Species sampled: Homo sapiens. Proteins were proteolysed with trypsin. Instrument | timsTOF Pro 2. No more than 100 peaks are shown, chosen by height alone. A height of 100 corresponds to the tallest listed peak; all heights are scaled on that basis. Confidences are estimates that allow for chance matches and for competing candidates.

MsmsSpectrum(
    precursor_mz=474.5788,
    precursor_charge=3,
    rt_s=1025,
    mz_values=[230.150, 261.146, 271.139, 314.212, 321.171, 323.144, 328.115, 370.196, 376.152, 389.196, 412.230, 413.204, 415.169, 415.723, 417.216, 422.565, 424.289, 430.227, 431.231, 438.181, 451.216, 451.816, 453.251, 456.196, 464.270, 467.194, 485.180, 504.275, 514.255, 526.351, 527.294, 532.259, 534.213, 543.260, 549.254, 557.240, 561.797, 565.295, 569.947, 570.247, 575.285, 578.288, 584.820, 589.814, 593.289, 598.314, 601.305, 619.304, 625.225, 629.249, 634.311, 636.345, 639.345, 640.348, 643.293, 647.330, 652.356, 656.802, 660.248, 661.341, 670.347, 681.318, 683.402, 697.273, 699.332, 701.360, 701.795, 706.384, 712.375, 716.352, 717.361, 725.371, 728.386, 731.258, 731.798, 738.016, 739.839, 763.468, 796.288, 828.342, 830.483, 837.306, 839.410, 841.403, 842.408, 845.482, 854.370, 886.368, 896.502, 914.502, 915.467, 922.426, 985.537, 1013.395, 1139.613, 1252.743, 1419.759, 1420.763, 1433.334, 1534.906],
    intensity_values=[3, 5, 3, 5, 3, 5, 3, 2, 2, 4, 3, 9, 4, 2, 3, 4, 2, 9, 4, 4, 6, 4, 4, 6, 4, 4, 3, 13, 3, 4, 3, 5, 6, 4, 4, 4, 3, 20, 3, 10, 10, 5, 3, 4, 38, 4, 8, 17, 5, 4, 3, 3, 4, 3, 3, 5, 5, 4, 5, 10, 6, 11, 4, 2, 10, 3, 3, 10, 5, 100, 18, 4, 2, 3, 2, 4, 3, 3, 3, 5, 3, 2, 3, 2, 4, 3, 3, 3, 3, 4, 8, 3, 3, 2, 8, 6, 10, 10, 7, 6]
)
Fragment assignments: 230.15 b2; 328.12 int. PDD; 413.20 b4-NH3; 430.23 b4; 431.23 b4 13C; 451.22 b8-NH3++; 504.28 y4; 565.30 a5; 570.25 int. PDDKN; 575.29 b5-H2O; 593.29 b5; 601.31 y5-H2O; 619.30 y5; 647.33 y11++; 699.33 y6-NH3; 706.38 b6; 716.35 y6; 717.36 y6 13C
Suggested sequence: KTEAYLPDDKNK, near certain
PTMs: none | Formula: C62H100N16O22 | Monoisotopic mass: 1420.7198 Da | Precursor error: -3.7 ppm | Cleavages seen: 7 of 11 | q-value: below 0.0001 | Source protein: Protein transport protein Sec16A (SEC16A, O15027) | Measured neutral mass: 1420.715 Da